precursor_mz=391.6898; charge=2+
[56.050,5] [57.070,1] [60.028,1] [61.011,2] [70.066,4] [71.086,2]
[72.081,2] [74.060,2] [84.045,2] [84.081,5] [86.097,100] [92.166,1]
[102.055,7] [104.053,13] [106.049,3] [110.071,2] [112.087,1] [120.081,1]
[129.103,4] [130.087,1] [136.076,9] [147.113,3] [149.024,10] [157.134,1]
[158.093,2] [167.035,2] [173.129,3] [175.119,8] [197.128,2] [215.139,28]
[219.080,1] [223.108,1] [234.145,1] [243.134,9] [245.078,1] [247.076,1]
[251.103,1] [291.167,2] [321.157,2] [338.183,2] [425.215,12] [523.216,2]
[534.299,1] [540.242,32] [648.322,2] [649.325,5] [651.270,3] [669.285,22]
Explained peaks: 147.113 (y1 +K), 234.145 (y2 +S), 669.285 (y6), 215.139 (b2 +IT), 129.103 (y1-H2O), 130.087 (y1-NH3), 651.270 (y6-H2O), 197.128 (b2-H2O), 74.060 (T immonium), 84.081 (K-NH3 immonium), 86.097 (L/I immonium)
Rank 1: ITC[Carbamidomethyl]SSSK (confidence 45%); alternatively LTC[Carbamidomethyl]SSSK (confidence 45%)
The I/L forms fit the peaks equally well.

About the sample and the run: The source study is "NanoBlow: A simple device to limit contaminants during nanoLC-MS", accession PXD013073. Organism: Mus musculus. Experimental condition: material: brain tryptic digest; dose: 100 ng peptide injected. Digest: trypsin. Instrument used: Q Exactive. Fragmentation used: HCD.